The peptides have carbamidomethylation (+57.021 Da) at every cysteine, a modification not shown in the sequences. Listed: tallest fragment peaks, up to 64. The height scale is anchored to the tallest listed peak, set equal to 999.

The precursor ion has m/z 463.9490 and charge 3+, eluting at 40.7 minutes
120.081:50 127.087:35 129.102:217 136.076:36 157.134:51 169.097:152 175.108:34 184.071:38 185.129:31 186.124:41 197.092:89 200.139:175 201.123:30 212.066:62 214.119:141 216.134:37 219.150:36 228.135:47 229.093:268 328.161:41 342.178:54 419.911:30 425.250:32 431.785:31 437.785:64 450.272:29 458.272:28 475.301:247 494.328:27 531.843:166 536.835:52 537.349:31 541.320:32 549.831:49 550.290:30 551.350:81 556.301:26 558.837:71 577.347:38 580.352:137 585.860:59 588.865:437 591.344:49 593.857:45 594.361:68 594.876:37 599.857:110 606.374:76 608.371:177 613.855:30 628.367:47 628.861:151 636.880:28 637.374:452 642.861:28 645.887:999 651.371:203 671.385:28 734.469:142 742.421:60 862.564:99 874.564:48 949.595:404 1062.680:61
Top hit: VNNISKKRKFVG (prob. 0.99)
PTMs: none
Calculated monoisotopic mass: 1388.8252 Da
Error: -0.0 ppm
Share of listed intensity explained: 69%
Bonds covered: 9 of 11
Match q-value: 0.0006
Measured neutral mass: 1388.825 Da
Specificity: one end was not made by the enzyme
Peak identities: 645.887 (y11 2+); 637.374 (y11-NH3 2+); 588.865 (y10 2+); 949.595 (y8); 229.093 (NN internal); 475.301 (y8 2+); 608.371 (b10 2+); 200.139 (NI-CO internal); 531.843 (y9 2+); 734.469 (y6); 214.119 (b2); 580.352 (y10-NH3 2+); 599.857 (b10-NH3 2+); 862.564 (y7); 197.092 (b2-NH3); 606.374 (y5); 1062.680 (y9); 342.178 (NNI internal); 120.081 (imm(F)); 228.135 (NI internal); 186.124 (a2); 328.161 (b3); 216.134 (SK internal); 175.108 (y2); 431.785 (y7 2+); 201.123 (IS internal); 450.272 (y4); 636.880 (y11-H2O 2+); 458.272 (precursor-NH3 3+)

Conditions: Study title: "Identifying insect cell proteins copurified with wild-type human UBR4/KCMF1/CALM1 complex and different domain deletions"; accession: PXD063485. Organism: Trichoplusia ni. Recorded for this sample: strain: High Five cells; material: purified recombinant human UBR4/KCMF1/CALM1 complex with copurified insect proteins; extract: HisTrap affinity and size-exclusion purification. Proteins were subjected to digestion with Asp-N. Spectra were recorded on Orbitrap Exploris 480 using HCD fragmentation.